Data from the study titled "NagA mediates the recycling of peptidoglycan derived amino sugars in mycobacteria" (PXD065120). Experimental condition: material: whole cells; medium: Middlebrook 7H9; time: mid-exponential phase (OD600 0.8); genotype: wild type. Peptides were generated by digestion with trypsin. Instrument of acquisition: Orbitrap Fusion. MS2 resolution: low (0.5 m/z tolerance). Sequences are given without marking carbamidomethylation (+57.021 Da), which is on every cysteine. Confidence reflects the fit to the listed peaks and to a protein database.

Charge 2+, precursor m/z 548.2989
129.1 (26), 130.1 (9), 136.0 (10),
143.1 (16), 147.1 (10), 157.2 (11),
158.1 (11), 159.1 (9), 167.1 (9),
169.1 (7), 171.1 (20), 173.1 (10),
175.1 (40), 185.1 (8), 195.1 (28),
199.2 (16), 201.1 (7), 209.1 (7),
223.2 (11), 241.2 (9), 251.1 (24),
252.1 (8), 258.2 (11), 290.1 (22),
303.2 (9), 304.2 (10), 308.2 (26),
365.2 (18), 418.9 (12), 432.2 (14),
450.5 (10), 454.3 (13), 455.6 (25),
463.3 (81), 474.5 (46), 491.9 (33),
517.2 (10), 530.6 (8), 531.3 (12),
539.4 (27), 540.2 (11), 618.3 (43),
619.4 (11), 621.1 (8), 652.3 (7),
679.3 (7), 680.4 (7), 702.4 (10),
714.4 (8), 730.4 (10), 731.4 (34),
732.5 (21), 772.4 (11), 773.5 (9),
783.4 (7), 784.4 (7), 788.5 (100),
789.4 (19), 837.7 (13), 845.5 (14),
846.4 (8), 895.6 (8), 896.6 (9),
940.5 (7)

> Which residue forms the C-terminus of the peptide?
That is arginine (R).

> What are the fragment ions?
175.1 y1 +R, 304.2 y2 +E, 432.2 y4 +GA, 531.3 y5 +V, 618.3 y6 +S, 731.4 y7 +L, 788.5 y8 +G, 463.3 y9^2 +H, 491.9 y10^2 +G, 171.1 b2 +LG, 308.2 b3 +H, 365.2 b4 +G, 157.2 y1-H2O, 158.1 y1-NH3, 714.4 y7-NH3, 290.1 b3-H2O, 143.1 a2, 539.4 prec-H2O^2, 619.4 y6 13C, 732.5 y7 13C, 789.4 y8 13C

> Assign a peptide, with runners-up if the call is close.
  LGHGLSVGAER (firm, 99%)